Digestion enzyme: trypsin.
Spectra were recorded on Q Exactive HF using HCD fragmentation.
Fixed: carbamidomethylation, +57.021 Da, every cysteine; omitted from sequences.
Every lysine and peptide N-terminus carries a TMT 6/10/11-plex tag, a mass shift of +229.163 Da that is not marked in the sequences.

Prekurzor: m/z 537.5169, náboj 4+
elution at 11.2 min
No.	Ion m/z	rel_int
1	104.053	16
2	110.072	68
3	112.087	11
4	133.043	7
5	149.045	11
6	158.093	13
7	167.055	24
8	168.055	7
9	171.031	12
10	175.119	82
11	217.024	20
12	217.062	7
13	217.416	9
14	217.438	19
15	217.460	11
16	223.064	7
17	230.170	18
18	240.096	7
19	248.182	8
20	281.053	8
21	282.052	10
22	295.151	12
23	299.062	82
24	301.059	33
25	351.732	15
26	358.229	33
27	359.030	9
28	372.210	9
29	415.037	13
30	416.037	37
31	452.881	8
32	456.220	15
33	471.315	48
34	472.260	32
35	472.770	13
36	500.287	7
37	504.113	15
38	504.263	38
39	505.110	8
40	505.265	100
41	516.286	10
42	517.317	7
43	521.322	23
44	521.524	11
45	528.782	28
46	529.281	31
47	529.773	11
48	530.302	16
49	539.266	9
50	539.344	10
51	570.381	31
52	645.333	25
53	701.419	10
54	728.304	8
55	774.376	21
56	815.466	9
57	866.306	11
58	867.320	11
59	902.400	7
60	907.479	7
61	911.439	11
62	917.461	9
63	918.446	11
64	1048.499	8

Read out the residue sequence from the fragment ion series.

At charge 4+, a precursor m/z of 537.5169 gives a neutral mass of 2146.038 Da.

y series, read from the C-terminus, starting from water plus a proton (19.018):
y1 175.119: +156.101 = R
y? 530.302: +355.183 = unidentified residues
y? 645.333: +115.031 = D
y? 774.376: +129.043 = E
y? 911.439: +137.063 = H
y? 1048.499: +137.060 = H
From the last y ion up to MH+: 1098.55 = unidentified residues

b ladder, read from the N-terminal end, beginning with a proton (1.007):
b1 358.229: +357.222 = Q with the terminal +229.16
b2 471.315: +113.086 = L/I
b3 570.381: +99.066 = V
b4 701.419: +131.038 = M
b5 815.466: +114.047 = N

From b 815.466, y 1048.499 and the neutral mass: 284.09 = a gap that could be H + M(+15.99)

Result: QLVMN<284.09>HHED<355.183>R, incomplete where a mass is shown. Mass does not tell L from I, so L stands for either.

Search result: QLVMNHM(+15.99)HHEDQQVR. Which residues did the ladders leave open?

The gap of 284.09 is HM(+15.99), calculated 284.094.
The gap of 355.183 is QQV, calculated 355.186.
Whole peptide: calculated 2146.036 Da, measured 2146.038.

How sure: 98%
Peak assignments: y1 = 175.12 | imm. H = 110.07 | b2 = 471.32 | b1 = 358.23 | b3 = 570.38 | y5 = 645.33 | y6 = 774.38 | intact tag = 230.17 | imm. M = 104.05 | y4 = 530.30 | y7²⁺ = 456.22 | y1-NH3 = 158.09 | y7 = 911.44 | imm. R-NH3 = 112.09 | b4 = 701.42 | b5 = 815.47 | y8 = 1048.50